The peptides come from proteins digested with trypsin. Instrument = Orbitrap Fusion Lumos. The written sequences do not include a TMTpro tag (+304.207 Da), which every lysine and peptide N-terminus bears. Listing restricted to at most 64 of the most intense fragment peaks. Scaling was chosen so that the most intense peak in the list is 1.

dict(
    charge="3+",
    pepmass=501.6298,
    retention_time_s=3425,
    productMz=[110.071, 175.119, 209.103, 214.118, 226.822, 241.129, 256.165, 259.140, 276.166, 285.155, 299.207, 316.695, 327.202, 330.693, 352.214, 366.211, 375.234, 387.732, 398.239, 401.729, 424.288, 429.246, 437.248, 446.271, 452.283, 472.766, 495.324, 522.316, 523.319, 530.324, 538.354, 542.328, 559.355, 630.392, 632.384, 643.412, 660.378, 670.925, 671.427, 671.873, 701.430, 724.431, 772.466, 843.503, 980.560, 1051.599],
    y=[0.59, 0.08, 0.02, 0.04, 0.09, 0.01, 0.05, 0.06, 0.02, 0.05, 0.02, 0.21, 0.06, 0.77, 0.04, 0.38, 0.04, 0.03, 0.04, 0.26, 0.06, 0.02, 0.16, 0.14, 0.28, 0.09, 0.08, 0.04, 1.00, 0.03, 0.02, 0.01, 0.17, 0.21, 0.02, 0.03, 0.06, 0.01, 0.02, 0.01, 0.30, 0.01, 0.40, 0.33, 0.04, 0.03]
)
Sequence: FAHAAAAIAVTR - very high
Explained intensity: 90% | Bond coverage: 11 of 11 | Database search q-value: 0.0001 | Measured neutral mass: 1501.868 Da | Residues whose order the peaks leave open: none
Ions assigned: 175.119 is y(1), 276.166 is y(2), 375.234 is y(3), 446.271 is y(4), 559.355 is y(5), 630.392 is y(6), 701.430 is y(7), 772.466 is y(8), 843.503 is y(9), 980.560 is y(10), 1051.599 is y(11), 452.283 is b(1), 523.319 is b(2), 660.378 is b(3), 330.693 is b(3)^2, 366.211 is b(4)^2, 401.729 is b(5)^2, 437.248 is b(6)^2, 472.766 is b(7)^2, 259.140 is y(2)-17, 429.246 is y(4)-17, 542.328 is y(5)-17, 424.288 is a(1), 495.324 is a(2), 632.384 is a(3), 209.103 is internal AH, 214.118 is internal AAA, 256.165 is internal AAI, 285.155 is internal AAAA, 327.202 is internal AAAI, 110.071 is imm. H